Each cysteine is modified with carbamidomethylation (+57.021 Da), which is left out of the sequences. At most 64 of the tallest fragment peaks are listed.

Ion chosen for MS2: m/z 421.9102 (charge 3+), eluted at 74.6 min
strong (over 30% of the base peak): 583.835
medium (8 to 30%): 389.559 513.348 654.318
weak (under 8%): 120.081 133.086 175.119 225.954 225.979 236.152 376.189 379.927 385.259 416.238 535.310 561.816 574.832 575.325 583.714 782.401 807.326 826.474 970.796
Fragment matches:
175.12 y1
385.26 y3
513.35 y4
826.47 y7
535.31 y9++
583.84 y10++
389.56 y10+++
376.19 b7++
574.83 y10-H2O++
575.33 y10-NH3++
416.24 parent-NH3+++
654.32 int. PSRPTD
Shortlist: {"PPSRPTDKPLR": "99%"}
Mods: none
Chemical formula: C55H94N18O16
Monoisotopic mass: 1262.7095 Da
Precursor error: -0.6 ppm
Matched intensity: 86%
Bond coverage: 6 of 10
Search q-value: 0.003
Observed mass: 1262.709 Da
Termini: one end was not made by the enzyme
Stretches of unproven order: S3-R4, P5-D7, P9-L10

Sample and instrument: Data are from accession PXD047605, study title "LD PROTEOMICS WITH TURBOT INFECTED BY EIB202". Species sampled: Scophthalmus maximus. Digested with trypsin. The mass spectrometer used was Q Exactive HF, with HCD as the fragmentation method.